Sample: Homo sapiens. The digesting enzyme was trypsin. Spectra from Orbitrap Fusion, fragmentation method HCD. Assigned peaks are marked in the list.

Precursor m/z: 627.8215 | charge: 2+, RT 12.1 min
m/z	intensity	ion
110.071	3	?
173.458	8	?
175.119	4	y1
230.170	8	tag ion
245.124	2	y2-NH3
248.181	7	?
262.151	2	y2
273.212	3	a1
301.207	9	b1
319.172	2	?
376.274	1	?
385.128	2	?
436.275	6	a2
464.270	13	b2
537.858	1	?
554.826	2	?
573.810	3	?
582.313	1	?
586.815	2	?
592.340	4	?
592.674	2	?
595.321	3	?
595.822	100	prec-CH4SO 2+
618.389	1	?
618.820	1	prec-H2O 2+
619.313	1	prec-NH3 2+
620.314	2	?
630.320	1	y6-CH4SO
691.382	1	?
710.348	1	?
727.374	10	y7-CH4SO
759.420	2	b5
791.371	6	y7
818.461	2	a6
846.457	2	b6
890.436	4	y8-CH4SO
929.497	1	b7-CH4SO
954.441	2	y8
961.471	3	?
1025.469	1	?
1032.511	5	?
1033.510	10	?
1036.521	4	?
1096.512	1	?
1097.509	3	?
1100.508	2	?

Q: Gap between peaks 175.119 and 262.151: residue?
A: Delta = 87.032; match: serine (S) (residue mass 87.032).

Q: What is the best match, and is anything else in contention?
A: [TMT6plex]-AYPPTSM[Oxidation]SR 99%

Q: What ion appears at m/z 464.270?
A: m/z 464.270 is identified as b2, representing the first 2 residues (AY), charge 1+.

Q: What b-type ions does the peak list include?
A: b1, b2, b5 and b6.

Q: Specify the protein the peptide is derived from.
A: NAD(P)H-hydrate epimerase (NAXE, Q8NCW5), residues 98 to 106.